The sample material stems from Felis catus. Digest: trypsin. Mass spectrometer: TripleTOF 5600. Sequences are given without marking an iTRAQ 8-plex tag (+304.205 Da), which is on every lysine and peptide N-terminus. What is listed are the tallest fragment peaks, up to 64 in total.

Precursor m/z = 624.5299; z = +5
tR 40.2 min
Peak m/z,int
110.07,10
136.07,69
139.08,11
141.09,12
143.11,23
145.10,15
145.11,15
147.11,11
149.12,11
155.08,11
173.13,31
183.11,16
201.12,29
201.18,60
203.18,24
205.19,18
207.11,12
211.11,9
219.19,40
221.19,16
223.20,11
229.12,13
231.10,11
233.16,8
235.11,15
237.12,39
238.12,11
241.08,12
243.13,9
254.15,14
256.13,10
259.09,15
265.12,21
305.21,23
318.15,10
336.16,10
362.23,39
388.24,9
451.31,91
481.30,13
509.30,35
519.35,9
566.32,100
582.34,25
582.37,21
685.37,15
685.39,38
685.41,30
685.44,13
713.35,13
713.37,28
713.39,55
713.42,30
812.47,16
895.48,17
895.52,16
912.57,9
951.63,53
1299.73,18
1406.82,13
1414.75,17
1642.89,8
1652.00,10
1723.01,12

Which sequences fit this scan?
* GFGFVTYATVEEVDAAMNARPHK 99%

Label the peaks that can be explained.
y1: 451.31
y3: 685.44
y5: 912.57
y9: 1299.73
y10: 1414.75
y12: 1642.89
b1: 362.23
b2: 509.30
b3: 566.32
b4: 713.39
b5: 812.47
b6-H2O: 895.48
int TYA-H2O: 318.15
int TYA: 336.16
immonium H: 110.07
immonium Y: 136.07
cleaved tag: 305.21

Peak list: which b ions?
b1, b2, b3, b4 and b5.